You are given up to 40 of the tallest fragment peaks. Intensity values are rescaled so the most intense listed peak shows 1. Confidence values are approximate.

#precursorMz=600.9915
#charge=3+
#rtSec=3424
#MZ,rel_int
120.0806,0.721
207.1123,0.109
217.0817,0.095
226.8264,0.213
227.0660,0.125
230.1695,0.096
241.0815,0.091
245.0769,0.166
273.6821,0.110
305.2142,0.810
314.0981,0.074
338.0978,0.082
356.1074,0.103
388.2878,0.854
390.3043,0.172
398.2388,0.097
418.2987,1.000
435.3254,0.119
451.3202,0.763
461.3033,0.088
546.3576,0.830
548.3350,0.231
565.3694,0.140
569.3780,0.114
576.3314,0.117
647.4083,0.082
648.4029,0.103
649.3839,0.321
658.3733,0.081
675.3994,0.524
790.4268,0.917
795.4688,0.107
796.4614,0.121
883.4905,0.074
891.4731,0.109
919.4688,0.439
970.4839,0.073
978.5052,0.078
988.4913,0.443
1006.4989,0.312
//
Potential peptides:
1. [+304.2071]-LQEDESFT[-18.0106]NK[+304.2071] | 70%
2. [+304.2071]-LQEDES[-18.0106]FTNK[+304.2071] | 15%
Same sequence; the site is what is uncertain.
Interpreted peaks under the best match:
451.3202,y1+
648.4029,y3+
795.4688,y4+
398.2388,y4++
418.2987,b1+
546.3576,b2+
675.3994,b3+
790.4268,b4+
919.4688,b5+
1006.4989,b6+
548.3350,y2-NH3+
658.3733,b3-NH3+
988.4913,b6-H2O+
390.3043,a1+
647.4083,a3+
891.4731,a5+
978.5052,a6+
217.0817,int ES
227.0660,int ED-H2O
245.0769,int ED
120.0806,F immonium
305.2142,tag ion

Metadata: The protease used was trypsin. MS instrument: Orbitrap Fusion Lumos.